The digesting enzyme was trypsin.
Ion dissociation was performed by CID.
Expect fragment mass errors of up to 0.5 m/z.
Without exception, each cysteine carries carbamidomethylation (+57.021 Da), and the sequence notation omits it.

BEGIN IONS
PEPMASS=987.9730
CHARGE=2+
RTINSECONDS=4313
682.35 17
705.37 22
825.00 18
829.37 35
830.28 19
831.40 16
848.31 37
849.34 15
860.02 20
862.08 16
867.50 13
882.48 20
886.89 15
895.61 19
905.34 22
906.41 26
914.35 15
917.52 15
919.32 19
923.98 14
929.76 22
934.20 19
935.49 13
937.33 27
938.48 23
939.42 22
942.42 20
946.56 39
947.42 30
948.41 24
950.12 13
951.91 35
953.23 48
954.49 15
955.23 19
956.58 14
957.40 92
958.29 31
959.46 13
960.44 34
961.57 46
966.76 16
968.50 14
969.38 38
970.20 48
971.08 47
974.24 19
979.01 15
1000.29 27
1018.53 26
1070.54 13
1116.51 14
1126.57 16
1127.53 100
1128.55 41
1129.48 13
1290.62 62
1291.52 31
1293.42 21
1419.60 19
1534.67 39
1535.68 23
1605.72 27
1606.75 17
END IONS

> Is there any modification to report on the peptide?
Nope.

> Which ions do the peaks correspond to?
y6 (682.35), y7 (829.37), y8 (957.40), y9 (1070.54), y10 (1127.53), y11 (1290.62), y12 (1419.60), y13 (1534.67), y14 (1605.72), y15++ (860.02), y16++ (895.61), b8 (848.31), b9 (905.34), b10 (1018.53), precursor-H2O++ (979.01), b8 isotope (849.34), y8 isotope (958.29), y10 isotope (1128.55), y11 isotope (1291.52), y13 isotope (1535.68), y14 isotope (1606.75)

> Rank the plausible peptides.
{"GQALADEYGIQFFETSAK": "high"}